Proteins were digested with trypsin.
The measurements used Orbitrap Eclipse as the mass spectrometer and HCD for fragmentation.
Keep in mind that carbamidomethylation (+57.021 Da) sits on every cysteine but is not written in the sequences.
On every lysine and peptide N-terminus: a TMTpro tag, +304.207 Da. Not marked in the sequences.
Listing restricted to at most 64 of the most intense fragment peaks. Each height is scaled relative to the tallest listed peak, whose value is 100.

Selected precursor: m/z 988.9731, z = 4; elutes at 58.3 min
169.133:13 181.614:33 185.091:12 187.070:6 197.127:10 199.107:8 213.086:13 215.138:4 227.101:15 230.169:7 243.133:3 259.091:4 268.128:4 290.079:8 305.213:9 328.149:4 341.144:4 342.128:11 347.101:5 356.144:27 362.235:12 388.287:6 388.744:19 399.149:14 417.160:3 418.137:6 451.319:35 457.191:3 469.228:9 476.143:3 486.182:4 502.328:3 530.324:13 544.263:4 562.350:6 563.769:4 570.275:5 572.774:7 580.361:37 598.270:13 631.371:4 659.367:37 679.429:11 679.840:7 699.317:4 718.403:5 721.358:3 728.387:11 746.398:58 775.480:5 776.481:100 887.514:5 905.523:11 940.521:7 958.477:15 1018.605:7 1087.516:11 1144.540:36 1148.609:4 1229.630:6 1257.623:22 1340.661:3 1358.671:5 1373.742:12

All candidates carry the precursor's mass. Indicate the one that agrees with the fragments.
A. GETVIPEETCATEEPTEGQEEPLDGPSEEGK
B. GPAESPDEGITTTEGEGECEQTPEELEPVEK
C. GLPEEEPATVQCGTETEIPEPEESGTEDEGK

It is B, GPAESPDEGITTTEGEGECEQTPEELEPVEK.

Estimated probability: 0.99
Marked peaks: 776.48 y4 | 746.40 b5 | 659.37 b4 | 580.36 y2 | 1144.54 b9 | 451.32 y1 | 356.14 int(PEE) | 1257.62 b10 | 388.74 y4++ | 958.48 b7 | 227.10 int(PE) | 399.15 int(PDEG) | 598.27 int(PEELE) | 530.32 b3 | 169.13 int(PV-CO) | 213.09 int(PD) | 185.09 int(SP) | 1373.74 y9 | 362.24 b1 | 1087.52 b8 | 679.43 y3 | 905.52 y5 | 728.39 b5-H2O | 342.13 int(PDE) | 197.13 int(PV) | 305.21 tag ion | 469.23 int(PEEL) | 199.11 int(TP) | 290.08 int(EC) | 1018.61 y6 | 562.35 y2-H2O | 187.07 int(EG) | 418.14 int(CEQ) | 1229.63 a10 | 887.51 y5-H2O | 718.40 a5 | 1358.67 b11 | 347.10 int(GEC) | 631.37 a4 | 259.09 int(EE) | 328.15 int(TPE) | 215.14 int(IT) | 417.16 int(TEGE) | 243.13 int(EL) | 502.33 a3 | 476.14 int(EGEC) | 1340.66 b11-H2O | 457.19 int(TPEE)